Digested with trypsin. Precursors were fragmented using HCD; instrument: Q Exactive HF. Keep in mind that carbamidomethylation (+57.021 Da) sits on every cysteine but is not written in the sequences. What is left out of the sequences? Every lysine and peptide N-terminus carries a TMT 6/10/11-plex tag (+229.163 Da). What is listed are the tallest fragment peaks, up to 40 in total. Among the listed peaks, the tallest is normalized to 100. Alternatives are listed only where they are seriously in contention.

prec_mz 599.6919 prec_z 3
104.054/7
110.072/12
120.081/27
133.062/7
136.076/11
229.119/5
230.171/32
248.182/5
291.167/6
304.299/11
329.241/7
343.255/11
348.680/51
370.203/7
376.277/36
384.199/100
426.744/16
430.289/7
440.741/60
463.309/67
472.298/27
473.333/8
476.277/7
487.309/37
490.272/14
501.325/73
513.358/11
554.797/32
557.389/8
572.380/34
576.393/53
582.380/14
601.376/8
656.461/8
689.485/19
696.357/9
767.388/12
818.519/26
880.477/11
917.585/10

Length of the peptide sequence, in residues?
12 residues long.

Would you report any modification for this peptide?
Nope.

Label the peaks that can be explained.
ion	m/z
y1	376.277
y2	463.309
y3	576.393
y4	689.485
y5	818.519
y6	917.585
b3^2	291.167
b4	696.357
b4^2	348.680
b5	767.388
b5^2	384.199
b6	880.477
b6^2	440.741
b7^2	490.272
b8^2	554.797
VE internal	229.119
imm(H)	110.072
whole tag	230.171

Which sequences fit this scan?
DVHDALVEIISK [near certain]

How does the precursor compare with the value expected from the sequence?
The error is +5.0 ppm relative to the theoretical m/z of 599.6889.